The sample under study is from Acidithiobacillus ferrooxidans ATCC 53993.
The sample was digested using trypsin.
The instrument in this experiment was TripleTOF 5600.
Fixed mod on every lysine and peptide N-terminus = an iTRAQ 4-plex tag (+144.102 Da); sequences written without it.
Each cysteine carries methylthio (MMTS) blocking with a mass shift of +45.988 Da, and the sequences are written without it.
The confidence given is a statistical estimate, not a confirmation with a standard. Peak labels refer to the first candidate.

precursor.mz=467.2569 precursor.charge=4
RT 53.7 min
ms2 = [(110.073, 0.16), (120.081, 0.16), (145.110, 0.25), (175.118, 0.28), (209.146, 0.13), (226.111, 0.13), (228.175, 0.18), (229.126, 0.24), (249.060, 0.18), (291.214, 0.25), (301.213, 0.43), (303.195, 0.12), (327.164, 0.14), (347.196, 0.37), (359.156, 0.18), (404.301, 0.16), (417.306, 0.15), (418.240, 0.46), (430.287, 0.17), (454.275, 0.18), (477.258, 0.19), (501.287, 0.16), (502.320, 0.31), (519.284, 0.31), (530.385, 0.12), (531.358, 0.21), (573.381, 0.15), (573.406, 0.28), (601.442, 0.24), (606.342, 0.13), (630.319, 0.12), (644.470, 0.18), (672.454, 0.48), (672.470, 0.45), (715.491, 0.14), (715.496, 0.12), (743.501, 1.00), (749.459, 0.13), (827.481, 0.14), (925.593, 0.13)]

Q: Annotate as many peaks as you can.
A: 145.110 -> intact tag | 175.118 -> y_1 | 229.126 -> y_2-NH3 | 301.213 -> b_3 2+ | 417.306 -> b_1 | 418.240 -> y_4 | 501.287 -> y_5-H2O | 519.284 -> y_5 | 530.385 -> b_2 | 644.470 -> a_4 | 672.470 -> b_4 | 743.501 -> b_5 | 925.593 -> b_7-H2O

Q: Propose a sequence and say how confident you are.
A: KLAAALSSDDSTATAR
Match confidence: 99%
Alternatives: -

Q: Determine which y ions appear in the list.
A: y1, y4 and y5.